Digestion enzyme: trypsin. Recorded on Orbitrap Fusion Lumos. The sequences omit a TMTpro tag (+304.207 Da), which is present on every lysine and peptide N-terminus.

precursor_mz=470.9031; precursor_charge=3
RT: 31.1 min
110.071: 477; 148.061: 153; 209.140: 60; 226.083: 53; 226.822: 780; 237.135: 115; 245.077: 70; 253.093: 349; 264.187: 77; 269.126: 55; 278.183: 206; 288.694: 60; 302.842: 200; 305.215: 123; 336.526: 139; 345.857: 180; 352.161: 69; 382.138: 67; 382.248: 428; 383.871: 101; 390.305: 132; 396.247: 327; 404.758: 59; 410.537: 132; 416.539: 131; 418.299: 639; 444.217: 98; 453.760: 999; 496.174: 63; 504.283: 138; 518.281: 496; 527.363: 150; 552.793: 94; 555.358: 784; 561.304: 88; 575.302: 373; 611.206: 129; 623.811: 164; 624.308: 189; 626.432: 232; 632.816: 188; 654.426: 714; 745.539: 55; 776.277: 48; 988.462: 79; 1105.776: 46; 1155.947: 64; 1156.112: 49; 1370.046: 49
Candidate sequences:
- LHVHDENNE (prob. 0.99)
Modified residues: only the fixed ones
Elemental formula: C53[13C]7H92N16[15N]2O21
Precursor error: +1.0 ppm
Matched intensity: 66%
Measured neutral mass: 1409.687 Da
Termini: one end was not made by the enzyme
Residues the ladder does not order: none
Assignments: 110.071 -> Imm-H; 148.061 -> y1; 209.140 -> internal HV-CO; 237.135 -> internal HV; 245.077 -> y2-NH3; 253.093 -> internal HD; 278.183 -> b2²⁺; 305.215 -> intact tag; 352.161 -> internal VHD; 382.138 -> internal HDE; 390.305 -> a1; 396.247 -> b4²⁺; 418.299 -> b1; 453.760 -> b5²⁺; 518.281 -> b6²⁺; 527.363 -> a2; 555.358 -> b2; 575.302 -> b7²⁺; 623.811 -> b8-NH3²⁺; 624.308 -> b8-NH3²⁺ isotope; 626.432 -> a3; 654.426 -> b3